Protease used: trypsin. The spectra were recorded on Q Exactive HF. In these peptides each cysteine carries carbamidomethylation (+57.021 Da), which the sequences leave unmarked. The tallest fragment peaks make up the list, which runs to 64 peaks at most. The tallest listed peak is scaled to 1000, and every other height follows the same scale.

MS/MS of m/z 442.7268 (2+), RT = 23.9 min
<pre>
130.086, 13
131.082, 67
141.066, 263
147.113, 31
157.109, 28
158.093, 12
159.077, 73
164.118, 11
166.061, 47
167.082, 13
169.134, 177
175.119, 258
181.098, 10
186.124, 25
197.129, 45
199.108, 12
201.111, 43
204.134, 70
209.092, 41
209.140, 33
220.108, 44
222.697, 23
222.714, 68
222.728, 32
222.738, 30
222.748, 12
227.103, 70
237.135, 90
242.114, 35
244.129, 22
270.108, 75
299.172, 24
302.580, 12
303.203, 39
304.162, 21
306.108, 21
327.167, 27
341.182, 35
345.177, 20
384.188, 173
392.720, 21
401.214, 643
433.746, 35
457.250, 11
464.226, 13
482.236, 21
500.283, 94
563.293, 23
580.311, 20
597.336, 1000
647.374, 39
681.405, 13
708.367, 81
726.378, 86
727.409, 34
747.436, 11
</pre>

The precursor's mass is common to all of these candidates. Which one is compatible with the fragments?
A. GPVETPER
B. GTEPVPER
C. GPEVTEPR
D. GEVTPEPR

Candidate B, GTEPVPER. Matched b and y ions by option: 3 for A, 8 for B, 2 for C and 2 for D.

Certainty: confident, 99%
Peak annotations: a2 at 131.082 | b2-18 at 141.066 | y1-18 at 157.109 | y1-17 at 158.093 | b2 at 159.077 | internal-PV-28 at 169.134 | y1 at 175.119 | internal-PV at 197.129 | internal-EP-28 at 199.108 | internal-EP-18 at 209.092 | internal-EP at 227.103 | b3-18 at 270.108 | y5^2+ at 299.172 | y2 at 304.162 | y3-17 at 384.188 | y3 at 401.214 | y4 at 500.283 | y5-17 at 580.311 | y5 at 597.336 | y6-18 at 708.367 | y6 at 726.378